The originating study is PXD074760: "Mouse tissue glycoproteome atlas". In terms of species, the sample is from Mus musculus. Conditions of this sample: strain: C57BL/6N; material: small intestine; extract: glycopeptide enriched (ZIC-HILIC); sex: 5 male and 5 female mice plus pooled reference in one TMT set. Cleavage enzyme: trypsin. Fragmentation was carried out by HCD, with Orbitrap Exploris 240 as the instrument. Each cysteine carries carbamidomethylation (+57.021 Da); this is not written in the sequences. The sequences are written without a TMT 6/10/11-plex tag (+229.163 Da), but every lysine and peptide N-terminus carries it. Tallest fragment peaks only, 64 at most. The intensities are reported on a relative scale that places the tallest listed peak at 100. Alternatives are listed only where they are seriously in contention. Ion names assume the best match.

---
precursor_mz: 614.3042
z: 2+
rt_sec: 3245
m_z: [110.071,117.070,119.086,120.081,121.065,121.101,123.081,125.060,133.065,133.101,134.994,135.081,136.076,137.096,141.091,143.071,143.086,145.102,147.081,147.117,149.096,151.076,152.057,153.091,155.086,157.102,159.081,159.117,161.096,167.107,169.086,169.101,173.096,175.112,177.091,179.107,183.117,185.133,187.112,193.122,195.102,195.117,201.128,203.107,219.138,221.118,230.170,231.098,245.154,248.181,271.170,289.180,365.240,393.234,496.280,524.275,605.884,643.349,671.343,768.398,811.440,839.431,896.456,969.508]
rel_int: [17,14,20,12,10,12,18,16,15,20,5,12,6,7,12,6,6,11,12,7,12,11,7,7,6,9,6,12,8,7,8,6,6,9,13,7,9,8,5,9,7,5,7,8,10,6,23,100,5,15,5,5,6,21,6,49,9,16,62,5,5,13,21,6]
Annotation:
231.098,y2+
671.343,b3+
524.275,b2+
230.170,intact tag
393.234,b1+
896.456,b6+
643.349,a3+
839.431,b5+
120.081,imm. F
136.076,imm. Y
365.240,a1+
496.280,a2+
811.440,a5+
768.398,b4+
Assignment: YMFPAGTPD
Reliability: 0.99
Lower-ranked matches: none found
Monoisotopic mass: 1226.5845 Da; Precursor mass error: +7.6 ppm; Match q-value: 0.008; Cleavage: one end was not made by the enzyme; Residues whose order the peaks leave open: P8-D9